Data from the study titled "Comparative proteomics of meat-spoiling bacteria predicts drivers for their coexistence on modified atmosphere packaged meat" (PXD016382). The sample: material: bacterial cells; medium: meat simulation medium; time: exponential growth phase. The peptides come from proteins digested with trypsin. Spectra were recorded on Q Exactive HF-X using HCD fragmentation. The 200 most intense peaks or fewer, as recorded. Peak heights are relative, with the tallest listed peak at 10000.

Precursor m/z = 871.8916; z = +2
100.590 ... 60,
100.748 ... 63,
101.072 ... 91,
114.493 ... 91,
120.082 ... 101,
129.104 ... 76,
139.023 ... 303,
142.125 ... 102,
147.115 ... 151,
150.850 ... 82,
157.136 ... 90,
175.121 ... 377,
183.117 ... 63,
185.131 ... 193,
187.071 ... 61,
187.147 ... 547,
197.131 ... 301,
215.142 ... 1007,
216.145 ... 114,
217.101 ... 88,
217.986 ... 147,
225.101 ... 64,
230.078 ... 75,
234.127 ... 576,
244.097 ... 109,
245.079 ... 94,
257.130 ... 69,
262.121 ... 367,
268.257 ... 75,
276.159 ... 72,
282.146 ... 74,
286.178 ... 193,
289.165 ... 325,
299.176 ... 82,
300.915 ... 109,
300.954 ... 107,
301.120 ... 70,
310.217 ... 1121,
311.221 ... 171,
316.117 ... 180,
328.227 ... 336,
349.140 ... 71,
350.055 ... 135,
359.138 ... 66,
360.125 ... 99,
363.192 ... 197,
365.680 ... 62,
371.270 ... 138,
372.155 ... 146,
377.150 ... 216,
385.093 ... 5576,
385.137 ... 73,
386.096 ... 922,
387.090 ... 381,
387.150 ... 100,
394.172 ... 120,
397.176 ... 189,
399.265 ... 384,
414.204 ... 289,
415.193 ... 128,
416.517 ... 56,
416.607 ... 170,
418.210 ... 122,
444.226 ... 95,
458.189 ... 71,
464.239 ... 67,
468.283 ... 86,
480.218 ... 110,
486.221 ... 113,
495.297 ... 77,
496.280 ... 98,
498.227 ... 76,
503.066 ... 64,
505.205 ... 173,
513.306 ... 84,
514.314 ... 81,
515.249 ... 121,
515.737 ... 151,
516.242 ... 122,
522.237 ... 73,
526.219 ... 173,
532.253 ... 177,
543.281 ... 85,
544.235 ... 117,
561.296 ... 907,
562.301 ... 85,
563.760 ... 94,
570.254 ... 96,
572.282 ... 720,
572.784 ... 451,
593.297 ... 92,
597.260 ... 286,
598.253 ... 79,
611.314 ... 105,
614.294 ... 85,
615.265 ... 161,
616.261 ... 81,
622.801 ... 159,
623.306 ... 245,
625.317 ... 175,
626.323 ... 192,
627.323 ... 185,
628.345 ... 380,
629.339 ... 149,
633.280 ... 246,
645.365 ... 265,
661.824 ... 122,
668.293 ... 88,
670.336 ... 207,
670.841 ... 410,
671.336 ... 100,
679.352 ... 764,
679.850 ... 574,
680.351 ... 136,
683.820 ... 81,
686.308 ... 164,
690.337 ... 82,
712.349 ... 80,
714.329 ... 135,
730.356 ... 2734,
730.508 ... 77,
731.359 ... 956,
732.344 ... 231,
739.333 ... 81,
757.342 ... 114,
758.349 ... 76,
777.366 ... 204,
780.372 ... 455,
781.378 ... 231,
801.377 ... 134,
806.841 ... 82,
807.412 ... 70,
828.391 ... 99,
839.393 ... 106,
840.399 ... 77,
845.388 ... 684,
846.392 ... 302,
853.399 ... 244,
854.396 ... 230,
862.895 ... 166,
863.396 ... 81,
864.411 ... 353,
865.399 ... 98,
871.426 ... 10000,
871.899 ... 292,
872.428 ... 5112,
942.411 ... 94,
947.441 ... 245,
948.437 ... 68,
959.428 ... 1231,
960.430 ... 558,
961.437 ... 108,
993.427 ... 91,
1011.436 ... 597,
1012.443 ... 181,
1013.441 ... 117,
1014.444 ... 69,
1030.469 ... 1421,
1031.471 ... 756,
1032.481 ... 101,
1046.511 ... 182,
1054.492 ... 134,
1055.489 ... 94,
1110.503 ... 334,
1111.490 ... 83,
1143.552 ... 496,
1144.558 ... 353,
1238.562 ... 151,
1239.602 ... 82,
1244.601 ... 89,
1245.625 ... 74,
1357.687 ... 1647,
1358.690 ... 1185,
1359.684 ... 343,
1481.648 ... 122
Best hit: NFDQQVM(ox)SSEPTSEK, probable, 90%
PTMs: oxidation on M7
Chemical formula: C71H111N19O30S
Backbone bonds with an ion: 13 of 14
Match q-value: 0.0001
Neutral mass: 1741.769 Da
Labelled peaks:
147.12	y1 +K
276.16	y2 +E
363.19	y3 +S
464.24	y4 +T
561.30	y5 +P
690.34	y6 +E
777.37	y7 +S
864.41	y8 +S
1011.44	y9 +M(ox)
1110.50	y10 +V
1238.56	y11 +Q
683.82	y12(2+) +Q
1481.65	y13 +D
262.12	b2 +NF
377.15	b3 +D
505.21	b4 +Q
633.28	b5 +Q
732.34	b6 +V
129.10	y1-H2O
543.28	y5-H2O
947.44	y9-CH4SO
993.43	y9-H2O
1046.51	y10-CH4SO
359.14	b3-H2O
360.13	b3-NH3
615.27	b5-H2O
714.33	b6-H2O
234.13	a2
862.90	precursor-H2O(2+)
101.07	immonium Q
120.08	immonium F
562.30	y5 M+1
863.40	precursor-H2O(2+) M+1
948.44	y9-CH4SO M+1
1012.44	y9 M+1
1013.44	y9 M+2
1014.44	y9 M+3